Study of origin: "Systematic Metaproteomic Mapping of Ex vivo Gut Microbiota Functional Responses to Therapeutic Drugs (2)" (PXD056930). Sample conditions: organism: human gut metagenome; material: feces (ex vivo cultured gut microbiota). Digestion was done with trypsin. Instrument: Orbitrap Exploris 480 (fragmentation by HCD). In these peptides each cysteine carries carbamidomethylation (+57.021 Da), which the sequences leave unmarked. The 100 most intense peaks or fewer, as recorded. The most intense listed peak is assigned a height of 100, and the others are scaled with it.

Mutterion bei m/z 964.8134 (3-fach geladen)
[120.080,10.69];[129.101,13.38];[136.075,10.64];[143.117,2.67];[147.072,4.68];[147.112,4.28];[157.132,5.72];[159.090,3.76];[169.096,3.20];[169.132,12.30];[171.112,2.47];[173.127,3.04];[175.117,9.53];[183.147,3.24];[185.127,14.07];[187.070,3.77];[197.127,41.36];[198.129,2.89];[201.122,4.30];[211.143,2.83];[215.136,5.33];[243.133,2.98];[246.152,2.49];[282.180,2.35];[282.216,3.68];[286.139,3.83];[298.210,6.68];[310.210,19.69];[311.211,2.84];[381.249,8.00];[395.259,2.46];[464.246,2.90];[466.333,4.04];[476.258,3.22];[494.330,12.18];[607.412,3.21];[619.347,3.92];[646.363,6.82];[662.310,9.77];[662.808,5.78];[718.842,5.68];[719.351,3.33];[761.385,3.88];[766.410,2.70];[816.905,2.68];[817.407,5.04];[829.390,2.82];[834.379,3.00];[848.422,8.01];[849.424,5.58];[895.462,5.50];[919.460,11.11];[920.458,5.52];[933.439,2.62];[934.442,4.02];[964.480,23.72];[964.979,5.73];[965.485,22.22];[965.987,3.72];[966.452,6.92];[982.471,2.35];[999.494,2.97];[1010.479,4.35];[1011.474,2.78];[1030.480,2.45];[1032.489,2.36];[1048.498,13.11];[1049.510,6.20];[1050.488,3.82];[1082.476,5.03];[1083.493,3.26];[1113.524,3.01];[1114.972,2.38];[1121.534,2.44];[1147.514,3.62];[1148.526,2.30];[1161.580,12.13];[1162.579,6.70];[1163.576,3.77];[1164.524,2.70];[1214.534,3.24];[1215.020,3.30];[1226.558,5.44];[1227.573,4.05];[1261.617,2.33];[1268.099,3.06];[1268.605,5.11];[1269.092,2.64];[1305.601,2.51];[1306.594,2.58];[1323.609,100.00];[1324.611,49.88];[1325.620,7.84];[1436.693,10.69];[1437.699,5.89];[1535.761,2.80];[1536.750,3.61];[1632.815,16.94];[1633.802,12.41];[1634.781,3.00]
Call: SKIENQEGLNNFDEILEASDGIMVAR, probability 90%
Modified residues: none; Error: +7.3 ppm; Intensity explained: 17%
Peak identities: 1048.50 y10, 1161.58 y11, 919.46 y9, 120.08 immonium F, 175.12 y1, 848.42 y8, 646.36 y6, 1162.58 y11 isotope, 1049.51 y10 isotope, 849.42 y8 isotope, 920.46 y9 isotope, 761.39 y7, 1163.58 y11 2nd isotope, 476.26 y4, 1113.52 b10, 999.49 b9, 829.39 b7, 246.15 y2, 1030.48 y10-H2O, 1032.49 y19++, 982.47 b9-NH3